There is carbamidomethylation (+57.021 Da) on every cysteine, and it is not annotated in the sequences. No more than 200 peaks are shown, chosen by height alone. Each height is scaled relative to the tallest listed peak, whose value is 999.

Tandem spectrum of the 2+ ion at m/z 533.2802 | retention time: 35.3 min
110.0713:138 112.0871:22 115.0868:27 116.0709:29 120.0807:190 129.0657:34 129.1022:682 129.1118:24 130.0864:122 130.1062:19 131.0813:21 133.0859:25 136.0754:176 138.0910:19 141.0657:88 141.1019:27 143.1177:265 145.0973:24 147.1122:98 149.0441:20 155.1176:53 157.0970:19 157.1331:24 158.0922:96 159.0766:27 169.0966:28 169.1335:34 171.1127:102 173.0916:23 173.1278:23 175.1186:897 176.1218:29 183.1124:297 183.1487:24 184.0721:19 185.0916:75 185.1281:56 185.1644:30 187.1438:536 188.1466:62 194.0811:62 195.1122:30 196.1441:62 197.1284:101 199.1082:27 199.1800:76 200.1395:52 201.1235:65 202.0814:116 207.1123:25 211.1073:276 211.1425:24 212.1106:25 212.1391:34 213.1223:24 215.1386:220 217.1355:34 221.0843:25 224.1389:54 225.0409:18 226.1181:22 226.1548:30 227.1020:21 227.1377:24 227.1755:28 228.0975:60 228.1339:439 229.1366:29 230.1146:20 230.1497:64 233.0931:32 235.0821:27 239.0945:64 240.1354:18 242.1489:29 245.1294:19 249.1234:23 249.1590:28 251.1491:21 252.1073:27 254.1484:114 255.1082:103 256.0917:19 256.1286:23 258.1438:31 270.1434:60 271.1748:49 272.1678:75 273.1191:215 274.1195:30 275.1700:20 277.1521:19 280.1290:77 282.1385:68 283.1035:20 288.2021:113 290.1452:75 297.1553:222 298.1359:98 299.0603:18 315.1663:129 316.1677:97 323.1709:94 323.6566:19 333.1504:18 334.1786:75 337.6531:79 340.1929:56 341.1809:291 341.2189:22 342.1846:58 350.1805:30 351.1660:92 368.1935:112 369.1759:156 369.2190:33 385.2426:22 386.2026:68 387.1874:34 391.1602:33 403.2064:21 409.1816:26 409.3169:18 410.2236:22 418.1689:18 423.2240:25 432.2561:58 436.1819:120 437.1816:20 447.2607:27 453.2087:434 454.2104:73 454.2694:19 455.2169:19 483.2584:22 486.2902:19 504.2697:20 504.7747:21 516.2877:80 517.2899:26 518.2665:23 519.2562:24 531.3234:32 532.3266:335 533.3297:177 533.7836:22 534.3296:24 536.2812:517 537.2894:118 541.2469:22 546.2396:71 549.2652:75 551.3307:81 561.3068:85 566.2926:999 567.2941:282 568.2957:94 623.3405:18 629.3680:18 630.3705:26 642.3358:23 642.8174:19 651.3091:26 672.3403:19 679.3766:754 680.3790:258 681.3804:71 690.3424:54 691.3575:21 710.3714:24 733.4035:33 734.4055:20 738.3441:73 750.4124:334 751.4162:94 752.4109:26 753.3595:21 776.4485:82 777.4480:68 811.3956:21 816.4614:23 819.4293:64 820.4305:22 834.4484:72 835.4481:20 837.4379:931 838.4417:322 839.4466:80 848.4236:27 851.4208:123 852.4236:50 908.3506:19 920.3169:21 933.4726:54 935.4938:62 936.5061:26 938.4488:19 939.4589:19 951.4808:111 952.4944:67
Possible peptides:
1) LNSAIIYDR at M+1 [0.90]
Molecular formula: C47H77N13O15
Intensity explained: 50%
Bonds covered: 8 of 8
Source protein: Ribonucleoside-diphosphate reductase large subunit (RRM1, P23921)
Location: 131-139
Species: Homo sapiens
Precursor neutral mass: 1064.546 Da (M+1 peak)
Order taken from the database: none
Identified fragments: 112.0871 (immonium R-NH3), 129.1118 (immonium R), 131.0813 (internal SA-CO), 136.0754 (immonium Y), 141.0657 (internal SA-H2O), 157.1331 (internal AI-CO), 158.0922 (y1-NH3), 159.0766 (internal SA), 175.1186 (y1), 176.1218 (y1 M+1), 184.0721 (internal NS-H2O), 185.1281 (internal AI), 199.1800 (internal II-CO), 200.1395 (a2), 202.0814 (internal NS), 211.1073 (b2-NH3), 212.1106 (b2-NH3 M+1), 227.1755 (internal II), 228.1339 (b2), 229.1366 (b2 M+1), 249.1590 (internal IY-CO), 273.1191 (y2-NH3), 274.1195 (y2-NH3 M+1), 277.1521 (internal IY), 290.1452 (y2), 297.1553 (b3-H2O), 298.1359 (b3-NH3), 315.1663 (b3), 340.1929 (y5++), 368.1935 (b4-H2O), 369.1759 (b4-NH3), 385.2426 (internal SAII), 386.2026 (b4), 410.2236 (y7-H2O++), 436.1819 (y3-NH3), 437.1816 (y3-NH3 M+1), 453.2087 (y3), 454.2104 (y3 M+1), 455.2169 (y3 M+2), 549.2652 (y4-NH3), 566.2926 (y4), 567.2941 (y4 M+1), 568.2957 (y4 M+2), 679.3766 (y5), 680.3790 (y5 M+1), 681.3804 (y5 M+2), 750.4124 (y6), 751.4162 (y6 M+1), 819.4293 (y7-H2O), 820.4305 (y7-H2O M+1), 837.4379 (y7), 838.4417 (y7 M+1), 839.4466 (y7 M+2), 933.4726 (y8-H2O), 951.4808 (y8)

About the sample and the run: Species sampled: Homo sapiens. Proteolytic enzyme: trypsin. Note that fragmentation was by HCD.